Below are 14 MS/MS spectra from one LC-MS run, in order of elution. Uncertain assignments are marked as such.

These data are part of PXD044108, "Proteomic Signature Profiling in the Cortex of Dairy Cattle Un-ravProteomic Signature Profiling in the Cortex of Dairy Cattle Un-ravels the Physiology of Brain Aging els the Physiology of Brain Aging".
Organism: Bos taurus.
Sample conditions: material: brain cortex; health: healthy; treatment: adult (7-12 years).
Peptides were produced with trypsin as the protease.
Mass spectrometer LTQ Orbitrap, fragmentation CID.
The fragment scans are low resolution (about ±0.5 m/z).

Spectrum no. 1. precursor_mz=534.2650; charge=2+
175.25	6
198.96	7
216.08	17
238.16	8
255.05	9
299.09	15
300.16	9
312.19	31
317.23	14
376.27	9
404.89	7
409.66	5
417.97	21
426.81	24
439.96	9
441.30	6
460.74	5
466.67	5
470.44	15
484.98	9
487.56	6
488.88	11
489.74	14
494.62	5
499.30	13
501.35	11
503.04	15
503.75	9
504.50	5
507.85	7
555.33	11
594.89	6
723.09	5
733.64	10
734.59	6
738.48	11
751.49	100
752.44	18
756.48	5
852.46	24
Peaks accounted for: [(175.25, "y1"), (198.96, "b2-NH3"), (216.08, "b2"), (299.09, "b3-H2O"), (312.19, "y2"), (317.23, "b3"), (376.27, "y6²⁺"), (426.81, "y7²⁺"), (555.33, "y4"), (751.49, "y6"), (752.44, "y6 isotope"), (756.48, "b7"), (852.46, "y7")]
Best hit: SQTPVQDHR
Match confidence: 0.99
Mods: none; Intensity explained: 53%; Backbone bonds with an ion: 5 of 8

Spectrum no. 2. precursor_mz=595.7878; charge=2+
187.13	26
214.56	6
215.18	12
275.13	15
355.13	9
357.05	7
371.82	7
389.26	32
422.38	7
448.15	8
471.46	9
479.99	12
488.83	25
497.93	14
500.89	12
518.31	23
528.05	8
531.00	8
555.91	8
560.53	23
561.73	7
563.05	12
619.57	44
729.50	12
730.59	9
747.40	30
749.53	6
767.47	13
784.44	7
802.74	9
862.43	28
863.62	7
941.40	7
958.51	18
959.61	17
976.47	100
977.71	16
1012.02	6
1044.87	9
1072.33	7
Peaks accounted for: [(187.13, "a2"), (215.18, "b2"), (275.13, "y2"), (389.26, "y3"), (479.99, "y8-H2O²⁺"), (488.83, "y8²⁺"), (518.31, "y4"), (619.57, "y5"), (747.40, "y6"), (784.44, "b7-H2O"), (862.43, "y7"), (863.62, "y7 isotope"), (958.51, "y8-H2O"), (976.47, "y8")]
Best hit: TLNDQTENQK
Match confidence: 0.99
Mods: none; Intensity explained: 60%; Backbone bonds with an ion: 7 of 9

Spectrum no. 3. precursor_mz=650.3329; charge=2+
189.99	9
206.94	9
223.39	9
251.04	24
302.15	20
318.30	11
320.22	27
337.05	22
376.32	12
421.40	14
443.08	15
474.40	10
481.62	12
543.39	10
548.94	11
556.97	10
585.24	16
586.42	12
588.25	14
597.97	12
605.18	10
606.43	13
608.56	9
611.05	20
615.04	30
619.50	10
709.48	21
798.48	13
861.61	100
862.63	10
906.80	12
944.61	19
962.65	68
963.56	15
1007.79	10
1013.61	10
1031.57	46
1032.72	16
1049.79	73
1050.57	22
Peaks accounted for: [(223.39, "a2"), (318.30, "y3-NH3"), (320.22, "b3-H2O"), (421.40, "b4-H2O"), (606.43, "y6"), (861.61, "y9"), (862.63, "y9 isotope"), (944.61, "y10-H2O"), (962.65, "y10"), (963.56, "y10 isotope"), (1049.79, "y11")]
Best hit: LHSTPASPSSTSK
Match confidence: 0.90
Mods: none; Intensity explained: 45%; Backbone bonds with an ion: 4 of 12

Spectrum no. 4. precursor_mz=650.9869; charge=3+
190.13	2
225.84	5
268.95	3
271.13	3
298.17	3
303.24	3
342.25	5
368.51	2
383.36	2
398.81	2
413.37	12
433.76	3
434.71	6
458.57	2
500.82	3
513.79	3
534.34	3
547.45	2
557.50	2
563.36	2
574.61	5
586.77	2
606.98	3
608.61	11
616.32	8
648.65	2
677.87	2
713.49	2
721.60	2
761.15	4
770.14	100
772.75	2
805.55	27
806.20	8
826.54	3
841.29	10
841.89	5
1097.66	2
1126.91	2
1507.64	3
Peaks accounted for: [(271.13, "b4"), (303.24, "y2"), (342.25, "b5"), (413.37, "b6"), (513.79, "y16³⁺"), (563.36, "y11-H2O²⁺"), (586.77, "b15-H2O²⁺"), (608.61, "y20³⁺"), (677.87, "y14²⁺"), (721.60, "y15²⁺"), (770.14, "y16²⁺"), (805.55, "y17²⁺"), (841.29, "y18²⁺")]
Best hit: GAAAAAPSGPGAHSSGSAQDKR
Match confidence: 0.90
Mods: none; Intensity explained: 67%; Backbone bonds with an ion: 7 of 21

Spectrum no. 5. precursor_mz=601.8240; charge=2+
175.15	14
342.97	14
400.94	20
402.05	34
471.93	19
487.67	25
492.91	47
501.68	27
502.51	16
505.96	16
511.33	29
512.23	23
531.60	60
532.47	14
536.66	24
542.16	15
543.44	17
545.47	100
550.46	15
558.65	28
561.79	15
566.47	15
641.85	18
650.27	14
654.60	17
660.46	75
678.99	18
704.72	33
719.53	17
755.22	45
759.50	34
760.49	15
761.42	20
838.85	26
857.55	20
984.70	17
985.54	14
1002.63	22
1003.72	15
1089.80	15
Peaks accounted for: [(175.15, "y1"), (492.91, "y8-H2O²⁺"), (531.60, "y4"), (532.47, "y4 isotope"), (543.44, "b5"), (545.47, "y9²⁺"), (660.46, "y5"), (759.50, "y6"), (760.49, "y6 isotope"), (1002.63, "y8"), (1003.72, "y8 isotope")]
Best hit: ISENVEEVKR
Match confidence: 0.99
Mods: none; Intensity explained: 40%; Backbone bonds with an ion: 6 of 9

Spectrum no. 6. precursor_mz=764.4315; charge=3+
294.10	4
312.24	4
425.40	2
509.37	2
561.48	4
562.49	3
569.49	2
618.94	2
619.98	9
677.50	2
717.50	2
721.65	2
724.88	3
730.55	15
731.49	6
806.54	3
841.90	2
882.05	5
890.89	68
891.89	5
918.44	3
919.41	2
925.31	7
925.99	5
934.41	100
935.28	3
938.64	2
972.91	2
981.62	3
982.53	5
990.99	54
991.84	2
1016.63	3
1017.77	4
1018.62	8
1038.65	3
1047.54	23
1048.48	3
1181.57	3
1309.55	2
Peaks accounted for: [(312.24, "b3"), (425.40, "b4"), (717.50, "b13²⁺"), (730.55, "y7"), (731.49, "y7 isotope"), (890.89, "y16²⁺"), (934.41, "y17²⁺"), (981.62, "y18-H2O²⁺"), (990.99, "y18²⁺"), (1016.63, "b19²⁺"), (1047.54, "y19²⁺")]
Best hit: TPILSPQRPLTTQQPQSGTLK
Match confidence: 0.90
Mods: none; Intensity explained: 74%; Backbone bonds with an ion: 7 of 20

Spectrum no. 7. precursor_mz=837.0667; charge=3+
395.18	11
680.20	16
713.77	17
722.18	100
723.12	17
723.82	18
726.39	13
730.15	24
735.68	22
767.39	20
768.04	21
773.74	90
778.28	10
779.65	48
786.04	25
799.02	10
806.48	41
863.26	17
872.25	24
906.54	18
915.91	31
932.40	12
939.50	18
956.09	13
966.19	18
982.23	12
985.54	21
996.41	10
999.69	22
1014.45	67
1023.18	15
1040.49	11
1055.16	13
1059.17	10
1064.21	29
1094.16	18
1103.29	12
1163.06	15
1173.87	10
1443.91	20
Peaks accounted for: [(680.20, "b6"), (722.18, "y14²⁺"), (767.39, "b7"), (779.65, "y23³⁺"), (786.04, "y15²⁺"), (872.25, "y17²⁺"), (906.54, "y18-H2O²⁺"), (915.91, "y18²⁺"), (939.50, "b9"), (966.19, "y19²⁺"), (985.54, "y20-H2O²⁺"), (1023.18, "y21²⁺"), (1094.16, "y22-H2O²⁺"), (1103.29, "y22²⁺"), (1173.87, "y11 or b23-NH3²⁺")]
Best hit: (ac)-MMC(cam)GGTSATQPATAETQAIADKVK
Match confidence: 0.90
Mods: acetylation on the N-terminus and carbamidomethylation on C3; Intensity explained: 42%; Backbone bonds with an ion: 8 of 23

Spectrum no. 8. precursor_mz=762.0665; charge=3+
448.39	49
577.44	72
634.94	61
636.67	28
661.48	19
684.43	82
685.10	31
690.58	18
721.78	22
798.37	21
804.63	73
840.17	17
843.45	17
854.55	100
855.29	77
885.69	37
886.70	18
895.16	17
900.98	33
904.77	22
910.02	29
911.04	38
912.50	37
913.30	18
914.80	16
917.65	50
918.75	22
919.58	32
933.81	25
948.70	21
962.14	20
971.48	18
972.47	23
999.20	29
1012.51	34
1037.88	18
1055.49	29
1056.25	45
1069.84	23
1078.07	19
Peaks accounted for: [(448.39, "y3"), (577.44, "y4"), (634.94, "b13²⁺"), (684.43, "b14²⁺"), (690.58, "y5"), (798.37, "b16²⁺"), (804.63, "y6"), (854.55, "b17²⁺"), (917.65, "y7"), (918.75, "y7 isotope"), (999.20, "b19²⁺"), (1012.51, "b11")]
Best hit: VASQVDGGAQVQQVLNIEC(cam)LR
Match confidence: 0.90
Mods: carbamidomethylation on C19; Intensity explained: 45%; Backbone bonds with an ion: 8 of 20

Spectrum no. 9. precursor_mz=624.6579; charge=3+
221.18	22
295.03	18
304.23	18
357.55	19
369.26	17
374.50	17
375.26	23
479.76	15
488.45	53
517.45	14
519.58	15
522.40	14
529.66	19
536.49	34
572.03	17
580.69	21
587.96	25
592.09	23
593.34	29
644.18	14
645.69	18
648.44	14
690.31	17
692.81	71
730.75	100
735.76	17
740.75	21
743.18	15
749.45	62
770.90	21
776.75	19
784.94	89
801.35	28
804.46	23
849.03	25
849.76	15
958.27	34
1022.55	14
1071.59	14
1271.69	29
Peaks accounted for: [(304.23, "y2"), (375.26, "y3"), (479.76, "b8²⁺"), (488.45, "y4"), (536.49, "b9²⁺"), (572.03, "b10²⁺"), (592.09, "y11²⁺"), (690.31, "b5"), (692.81, "b12²⁺"), (730.75, "y6"), (749.45, "b13²⁺"), (784.94, "b14²⁺"), (801.35, "y7"), (804.46, "b6"), (849.76, "b15²⁺"), (958.27, "b8"), (1071.59, "b9"), (1271.69, "b11")]
Best hit: WLVMC(cam)NPGLAEIIAER
Match confidence: 0.99
Mods: carbamidomethylation on C5; Intensity explained: 62%; Backbone bonds with an ion: 10 of 15

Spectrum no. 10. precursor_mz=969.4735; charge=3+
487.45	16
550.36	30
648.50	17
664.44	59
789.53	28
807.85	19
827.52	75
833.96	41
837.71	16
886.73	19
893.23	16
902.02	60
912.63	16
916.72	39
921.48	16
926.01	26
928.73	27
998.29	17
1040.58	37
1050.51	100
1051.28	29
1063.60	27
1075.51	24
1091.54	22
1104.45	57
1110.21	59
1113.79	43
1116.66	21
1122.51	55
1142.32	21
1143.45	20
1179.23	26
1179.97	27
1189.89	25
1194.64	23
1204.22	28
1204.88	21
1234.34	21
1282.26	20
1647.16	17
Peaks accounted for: [(550.36, "y4"), (664.44, "y5"), (789.53, "b7-H2O"), (827.52, "y6"), (893.23, "y15-H2O²⁺"), (902.02, "y15²⁺"), (916.72, "b17²⁺"), (928.73, "y7"), (1040.58, "b19²⁺"), (1050.51, "y18²⁺"), (1075.51, "y8"), (1104.45, "b10"), (1122.51, "b20²⁺"), (1179.23, "b21²⁺"), (1204.88, "y9")]
Best hit: EKYSIGEPTVPSTIAEEFTYNPFMR
Match confidence: 0.90
Mods: none; Intensity explained: 52%; Backbone bonds with an ion: 8 of 24

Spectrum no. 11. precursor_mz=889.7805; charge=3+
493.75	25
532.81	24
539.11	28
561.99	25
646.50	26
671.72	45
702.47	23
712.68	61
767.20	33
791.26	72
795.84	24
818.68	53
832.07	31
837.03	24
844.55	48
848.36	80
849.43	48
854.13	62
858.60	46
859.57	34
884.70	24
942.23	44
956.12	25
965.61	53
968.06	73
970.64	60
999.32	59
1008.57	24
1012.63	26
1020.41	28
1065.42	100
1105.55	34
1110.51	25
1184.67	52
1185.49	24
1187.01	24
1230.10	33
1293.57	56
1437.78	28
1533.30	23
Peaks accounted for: [(539.11, "y4"), (646.50, "b12-H2O²⁺"), (942.23, "b16²⁺"), (970.64, "y7"), (999.32, "y16²⁺ or b17²⁺"), (1065.42, "b18²⁺ or b10-NH3"), (1437.78, "b13")]
Best hit: QQISNVVNQANLQLFWNMYNSR
Match confidence: 0.60

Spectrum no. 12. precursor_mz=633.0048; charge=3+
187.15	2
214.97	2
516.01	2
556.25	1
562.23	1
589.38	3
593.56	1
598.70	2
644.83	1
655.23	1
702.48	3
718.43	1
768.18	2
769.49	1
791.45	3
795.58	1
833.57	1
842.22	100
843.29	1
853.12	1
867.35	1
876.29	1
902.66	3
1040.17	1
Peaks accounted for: [(214.97, "b2"), (791.45, "y13²⁺"), (842.22, "y14²⁺"), (902.66, "y8")]
Best hit: TITFEQFKEALEELAK
Match confidence: 0.90
Mods: none; Intensity explained: 78%; Backbone bonds with an ion: 3 of 15

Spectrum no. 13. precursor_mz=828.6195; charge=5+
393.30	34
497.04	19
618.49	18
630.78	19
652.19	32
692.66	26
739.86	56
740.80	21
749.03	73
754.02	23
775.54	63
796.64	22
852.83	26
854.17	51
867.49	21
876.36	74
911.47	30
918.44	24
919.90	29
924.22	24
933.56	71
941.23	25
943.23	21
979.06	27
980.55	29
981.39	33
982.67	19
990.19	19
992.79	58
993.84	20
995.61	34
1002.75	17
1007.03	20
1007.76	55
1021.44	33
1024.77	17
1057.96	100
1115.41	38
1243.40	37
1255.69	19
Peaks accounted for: [(393.30, "y3"), (618.49, "b12²⁺"), (749.03, "b14²⁺"), (775.54, "b8"), (911.47, "y8"), (992.79, "y19²⁺"), (1024.77, "y9")]
Best hit: AALPSHVVTMLDNFPTNLHPMSQLSAAVTALNSESTFAR
Match confidence: 0.90
Mods: none; Intensity explained: 21%; Backbone bonds with an ion: 7 of 38

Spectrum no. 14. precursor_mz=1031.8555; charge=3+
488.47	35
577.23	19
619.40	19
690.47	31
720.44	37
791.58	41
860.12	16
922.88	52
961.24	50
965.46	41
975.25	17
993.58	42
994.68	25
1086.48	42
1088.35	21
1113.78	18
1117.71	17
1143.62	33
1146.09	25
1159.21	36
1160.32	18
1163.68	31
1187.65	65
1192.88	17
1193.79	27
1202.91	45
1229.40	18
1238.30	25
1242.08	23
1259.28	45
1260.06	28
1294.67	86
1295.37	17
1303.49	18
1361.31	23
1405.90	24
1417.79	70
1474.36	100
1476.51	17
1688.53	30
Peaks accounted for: [(488.47, "y4"), (577.23, "b5"), (619.40, "y5"), (690.47, "b6"), (720.44, "y6"), (791.58, "y7"), (993.58, "y9"), (1086.48, "b22²⁺"), (1117.71, "y22²⁺"), (1163.68, "y11"), (1187.65, "b24²⁺"), (1193.79, "y24-H2O²⁺"), (1202.91, "y24²⁺"), (1229.40, "b25-H2O²⁺"), (1238.30, "b25²⁺"), (1259.28, "y25²⁺"), (1294.67, "b26-H2O²⁺"), (1303.49, "b26²⁺"), (1361.31, "b27²⁺"), (1405.90, "y14"), (1417.79, "b28²⁺"), (1474.36, "b29²⁺")]
Best hit: ADLNYIGLDGNIGC(cam)LVNGAGLAMATMDIIK
Match confidence: 0.99
Mods: carbamidomethylation on C14; Intensity explained: 64%; Backbone bonds with an ion: 14 of 29